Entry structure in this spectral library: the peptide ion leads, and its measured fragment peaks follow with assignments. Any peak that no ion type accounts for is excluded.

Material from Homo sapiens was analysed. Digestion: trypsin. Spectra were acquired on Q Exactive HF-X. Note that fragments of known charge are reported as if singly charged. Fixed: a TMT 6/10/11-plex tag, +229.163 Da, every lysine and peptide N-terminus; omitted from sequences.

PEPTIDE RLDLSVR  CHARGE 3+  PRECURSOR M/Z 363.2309
112.087 7 immonium R-17
158.092 12 y1-17
159.113 5 internal-SV-28
175.119 49 y1
187.108 2 internal-SV
193.639 16 b1^2
201.123 4 internal-LS
229.119 3 internal-LD
230.170 21 intact tag
257.161 4 y2-17
274.187 11 y2
344.193 2 y3-17
357.228 3 p-18^3
361.219 37 y3
398.748 5 b5-18^2
456.293 2 y4-18
474.303 45 y4
482.328 10 b2-17
571.319 2 y5-18
589.330 11 y5
597.356 32 b3-17
614.382 100 b3
702.415 5 y6
786.503 14 a5
814.498 22 b5
How sure: 0.99